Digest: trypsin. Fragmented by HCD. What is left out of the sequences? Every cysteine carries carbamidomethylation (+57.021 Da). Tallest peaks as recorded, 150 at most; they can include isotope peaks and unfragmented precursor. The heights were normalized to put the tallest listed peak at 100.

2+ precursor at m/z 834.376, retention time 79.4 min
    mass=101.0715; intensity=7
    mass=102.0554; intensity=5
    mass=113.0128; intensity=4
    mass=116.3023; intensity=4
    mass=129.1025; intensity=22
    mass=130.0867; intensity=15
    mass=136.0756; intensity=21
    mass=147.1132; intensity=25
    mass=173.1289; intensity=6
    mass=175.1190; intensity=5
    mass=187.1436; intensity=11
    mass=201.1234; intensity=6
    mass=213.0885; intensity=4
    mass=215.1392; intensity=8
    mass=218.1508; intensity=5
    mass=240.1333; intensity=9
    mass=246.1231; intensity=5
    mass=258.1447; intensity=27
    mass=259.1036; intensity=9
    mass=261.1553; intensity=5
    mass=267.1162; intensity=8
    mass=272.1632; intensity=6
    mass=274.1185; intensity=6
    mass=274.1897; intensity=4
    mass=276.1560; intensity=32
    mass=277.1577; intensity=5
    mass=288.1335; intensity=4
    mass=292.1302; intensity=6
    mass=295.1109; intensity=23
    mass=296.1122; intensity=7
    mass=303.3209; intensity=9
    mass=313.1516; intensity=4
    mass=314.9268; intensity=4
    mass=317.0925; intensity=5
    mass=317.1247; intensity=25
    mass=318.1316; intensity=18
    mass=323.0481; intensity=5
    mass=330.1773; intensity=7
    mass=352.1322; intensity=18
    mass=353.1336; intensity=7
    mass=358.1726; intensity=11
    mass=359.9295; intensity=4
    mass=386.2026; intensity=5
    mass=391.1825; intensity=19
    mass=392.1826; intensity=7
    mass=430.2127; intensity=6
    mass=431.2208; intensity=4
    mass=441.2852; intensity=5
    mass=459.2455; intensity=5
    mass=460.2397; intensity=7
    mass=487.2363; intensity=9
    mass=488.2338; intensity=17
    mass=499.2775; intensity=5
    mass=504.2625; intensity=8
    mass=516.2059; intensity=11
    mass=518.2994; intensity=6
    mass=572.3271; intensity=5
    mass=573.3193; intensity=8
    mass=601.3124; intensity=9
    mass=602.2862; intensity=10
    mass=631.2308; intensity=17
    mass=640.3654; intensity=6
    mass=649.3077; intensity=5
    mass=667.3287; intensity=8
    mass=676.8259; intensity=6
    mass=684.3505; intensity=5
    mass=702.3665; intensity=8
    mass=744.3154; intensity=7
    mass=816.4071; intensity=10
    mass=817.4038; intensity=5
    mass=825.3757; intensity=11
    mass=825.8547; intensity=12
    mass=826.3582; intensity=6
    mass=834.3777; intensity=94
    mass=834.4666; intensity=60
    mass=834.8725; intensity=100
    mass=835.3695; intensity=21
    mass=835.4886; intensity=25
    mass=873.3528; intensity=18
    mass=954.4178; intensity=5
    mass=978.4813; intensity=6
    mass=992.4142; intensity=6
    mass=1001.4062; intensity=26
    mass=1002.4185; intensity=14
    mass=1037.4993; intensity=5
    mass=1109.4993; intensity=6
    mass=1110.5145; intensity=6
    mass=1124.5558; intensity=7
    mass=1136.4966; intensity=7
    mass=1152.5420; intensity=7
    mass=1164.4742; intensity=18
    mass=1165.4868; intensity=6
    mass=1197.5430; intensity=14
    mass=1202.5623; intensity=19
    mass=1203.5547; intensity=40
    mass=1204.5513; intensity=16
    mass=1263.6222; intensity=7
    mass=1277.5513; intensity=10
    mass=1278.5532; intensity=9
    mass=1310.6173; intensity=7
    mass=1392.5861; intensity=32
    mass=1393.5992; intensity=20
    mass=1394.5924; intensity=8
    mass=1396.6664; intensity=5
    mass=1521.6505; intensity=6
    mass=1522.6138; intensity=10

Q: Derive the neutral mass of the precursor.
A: Multiplying (m/z − 1.00728) by 2 gives a neutral mass of 1666.737 Da.

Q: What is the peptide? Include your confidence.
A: RDEDDLEQYLDEK
Probability: 99%

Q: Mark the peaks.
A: 101.0715 = imm Q; 102.0554 = imm E; 129.1025 = y1-H2O; 130.0867 = y1-NH3; 136.0756 = imm Y; 147.1132 = y1; 258.1447 = y2-H2O; 276.1560 = y2; 277.1577 = y2 isotope; 391.1825 = y3; 392.1826 = YLD internal; 487.2363 = y4-NH3; 504.2625 = y4; 516.2059 = b4; 631.2308 = b5; 649.3077 = y5-H2O; 667.3287 = y5; 744.3154 = b6; 825.3757 = p-H2O^2+; 825.8547 = p-NH3^2+; 826.3582 = p-NH3^2+ isotope; 834.3777 = p^2+; 834.8725 = p^2+ isotope; 835.3695 = p^2+ 2nd isotope; 873.3528 = b7; 1001.4062 = b8; 1002.4185 = b8 isotope; 1037.4993 = y8; 1152.5420 = y9; 1164.4742 = b9; 1165.4868 = b9 isotope; 1277.5513 = b10; 1278.5532 = b10 isotope; 1392.5861 = b11; 1393.5992 = b11 isotope; 1394.5924 = b11 2nd isotope; 1521.6505 = b12